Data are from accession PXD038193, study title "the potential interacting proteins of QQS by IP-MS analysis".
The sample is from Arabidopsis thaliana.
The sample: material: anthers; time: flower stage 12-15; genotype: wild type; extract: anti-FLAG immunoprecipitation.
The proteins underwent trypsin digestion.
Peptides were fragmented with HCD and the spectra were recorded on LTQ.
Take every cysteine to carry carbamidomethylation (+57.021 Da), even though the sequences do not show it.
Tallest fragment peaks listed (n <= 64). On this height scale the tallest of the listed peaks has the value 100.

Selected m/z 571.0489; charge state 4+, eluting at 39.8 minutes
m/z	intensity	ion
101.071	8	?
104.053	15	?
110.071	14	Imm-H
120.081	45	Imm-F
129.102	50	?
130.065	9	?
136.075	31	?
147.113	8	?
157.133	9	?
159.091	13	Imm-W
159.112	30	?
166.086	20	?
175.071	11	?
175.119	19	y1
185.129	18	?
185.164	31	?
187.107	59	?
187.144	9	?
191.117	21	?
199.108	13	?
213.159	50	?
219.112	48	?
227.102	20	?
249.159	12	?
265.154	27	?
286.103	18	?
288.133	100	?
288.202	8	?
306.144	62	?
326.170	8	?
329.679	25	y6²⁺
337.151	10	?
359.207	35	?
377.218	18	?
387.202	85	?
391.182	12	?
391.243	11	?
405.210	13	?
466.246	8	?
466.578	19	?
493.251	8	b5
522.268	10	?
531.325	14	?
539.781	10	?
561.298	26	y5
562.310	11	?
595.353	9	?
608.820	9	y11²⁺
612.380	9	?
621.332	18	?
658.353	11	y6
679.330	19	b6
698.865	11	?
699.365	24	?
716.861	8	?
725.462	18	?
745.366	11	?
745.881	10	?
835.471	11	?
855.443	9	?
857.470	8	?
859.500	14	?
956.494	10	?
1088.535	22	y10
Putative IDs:
  INHGAWISSVKPEFGPGISER (good, 90%)
Monoisotopic mass: 2280.1651 Da
Precursor error: +0.6 ppm
Bonds covered: 7 of 20
Precursor neutral mass: 2280.166 Da
Stretches of unproven order: I1-A5, I7-V10, P12-G15, G17-E20